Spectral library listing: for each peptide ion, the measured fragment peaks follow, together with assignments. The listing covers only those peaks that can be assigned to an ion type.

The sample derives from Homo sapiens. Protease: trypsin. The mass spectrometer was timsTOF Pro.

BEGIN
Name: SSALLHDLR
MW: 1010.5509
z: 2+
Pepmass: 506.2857
mass/charge int label
228.0975 7 b3-H2O+
246.1119 8 b3+
270.6491 7 y4++
288.2047 50 y2+
331.1997 4 a4+
341.1858 7 b4-H2O+
359.1893 11 b4+
366.1766 4 internal LHD
383.7345 6 y6++
403.2299 32 y3+
419.2569 6 y7++
462.7690 6 y8++
472.2723 4 b5+
479.2632 4 internal LLHD
497.2722 4 parent-H2O++
522.2773 9 y4-H2O+
523.2646 7 y4-NH3+
540.2910 80 y4+
653.3749 100 y5+
724.3658 6 b7+
766.4584 50 y6+
820.4670 4 y7-NH3+
837.4950 36 y7+
924.5264 10 y8+
END
Probability: 0.99

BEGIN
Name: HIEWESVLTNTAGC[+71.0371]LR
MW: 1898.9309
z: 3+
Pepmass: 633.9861
mass/charge int label
380.1929 7 b3+
445.1697 9 internal EWE
519.2732 49 y4+
548.2791 9 b9++
566.2726 19 b4+
590.3079 100 y5+
655.8250 8 b11++
691.3592 42 y6+
695.3146 34 b5+
764.3362 49 b6-H2O+
782.3478 50 b6+
787.3913 18 y7-H2O+
788.3779 15 y7-NH3+
805.3970 64 y7+
853.4171 17 a7+
881.4120 60 b7+
888.4389 14 y8-H2O+
889.4231 54 y8-NH3+
906.4458 47 y8+
994.4970 30 b8+
1001.5221 8 y9-H2O+
1019.5270 17 y9+
1077.5470 11 b9-H2O+
END
Probability: 0.99

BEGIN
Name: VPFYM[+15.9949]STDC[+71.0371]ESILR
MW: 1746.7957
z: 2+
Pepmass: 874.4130
mass/charge int label
344.1974 14 b3+
408.1930 21 internal PFY
479.2652 16 a4+
488.3173 13 y4+
507.2598 28 b4+
555.2289 8 internal PFYM[+15.9949]
654.2986 21 b5+
791.4078 36 y6+
792.8735 17 y13-CH4SO++
824.8689 100 y13++
842.3793 7 b7+
842.4111 53 parent-CH4SO++
865.4032 24 parent-H2O++
906.4389 16 y7+
1007.4877 15 y8+
1094.5134 40 y9+
1241.5504 31 y10+
END
Probability: 0.99

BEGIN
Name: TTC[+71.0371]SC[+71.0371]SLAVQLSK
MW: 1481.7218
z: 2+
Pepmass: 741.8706
mass/charge int label
234.1429 15 y2+
347.2265 16 y3+
458.2624 37 y4-NH3+
475.2900 58 y4+
574.3557 72 y5+
632.3074 27 y11-NH3++
640.8240 70 y11++
645.3931 81 y6+
691.3549 20 y12++
733.3619 22 parent-NH3++
758.4833 60 y7+
827.4922 18 y8-H2O+
845.5142 100 y8+
1019.5527 98 y9+
1106.5846 87 y10+
1280.6307 31 y11+
1336.6028 14 b12+
END
Probability: 0.99